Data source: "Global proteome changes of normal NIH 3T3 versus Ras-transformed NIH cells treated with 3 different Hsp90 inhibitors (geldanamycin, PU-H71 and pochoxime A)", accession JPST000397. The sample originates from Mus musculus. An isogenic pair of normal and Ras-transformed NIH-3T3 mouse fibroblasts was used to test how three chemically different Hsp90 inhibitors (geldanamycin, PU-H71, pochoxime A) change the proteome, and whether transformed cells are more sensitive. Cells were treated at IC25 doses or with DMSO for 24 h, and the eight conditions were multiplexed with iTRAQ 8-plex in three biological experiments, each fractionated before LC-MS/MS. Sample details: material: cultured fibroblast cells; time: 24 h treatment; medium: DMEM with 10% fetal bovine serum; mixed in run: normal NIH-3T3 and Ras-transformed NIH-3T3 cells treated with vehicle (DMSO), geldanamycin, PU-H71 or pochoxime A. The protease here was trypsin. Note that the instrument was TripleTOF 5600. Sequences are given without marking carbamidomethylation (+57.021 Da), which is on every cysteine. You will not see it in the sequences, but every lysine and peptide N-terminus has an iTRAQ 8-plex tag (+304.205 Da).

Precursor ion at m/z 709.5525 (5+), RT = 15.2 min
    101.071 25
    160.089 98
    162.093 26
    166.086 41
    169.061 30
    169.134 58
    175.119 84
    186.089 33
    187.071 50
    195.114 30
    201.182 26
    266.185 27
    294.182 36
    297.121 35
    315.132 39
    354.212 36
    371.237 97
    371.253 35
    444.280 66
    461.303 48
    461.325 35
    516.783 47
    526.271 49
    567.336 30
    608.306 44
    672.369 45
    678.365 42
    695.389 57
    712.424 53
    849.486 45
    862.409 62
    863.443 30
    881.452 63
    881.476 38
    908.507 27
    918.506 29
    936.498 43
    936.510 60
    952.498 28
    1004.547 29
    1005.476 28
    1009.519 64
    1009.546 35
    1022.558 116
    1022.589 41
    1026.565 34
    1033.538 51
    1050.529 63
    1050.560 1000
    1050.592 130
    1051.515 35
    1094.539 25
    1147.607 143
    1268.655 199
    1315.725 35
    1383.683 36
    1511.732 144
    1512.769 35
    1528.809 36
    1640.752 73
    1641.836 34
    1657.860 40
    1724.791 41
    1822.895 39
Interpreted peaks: 175.119 -> y_1, 371.237 -> y_3, 712.424 -> y_6, 1268.655 -> y_12, 1383.683 -> y_13, 1511.732 -> y_15, 1640.752 -> y_16, 849.486 -> b_4, 936.510 -> b_5, 1050.560 -> b_6, 1147.607 -> b_7, 672.369 -> b_9++, 1528.809 -> b_11, 1657.860 -> b_12, 952.498 -> b_14++, 354.212 -> y_3-NH3, 567.336 -> y_5-NH3, 695.389 -> y_6-NH3, 881.452 -> y_8-NH3, 1009.519 -> y_10-NH3, 918.506 -> b_5-H2O, 1033.538 -> b_6-NH3, 516.783 -> b_6-H2O++, 1022.558 -> a_6, 169.061 -> internal-GE-H2O, 187.071 -> internal-GE, 195.114 -> internal-PP, 294.182 -> internal-PPV, 608.306 -> internal-PPVQGE, 101.071 -> immonium Q
Interpretation: RPQYSNPPVQGEVM(+15.99)EGADNQGAGEQGRPVR, probability 90%
Modified residues: oxidation on M14 | Molecular formula: C140[13C]7H235N48[15N]O51S | Backbone bonds with an ion: 14 of 29 | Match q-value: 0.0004 | Neutral mass: 3542.726 Da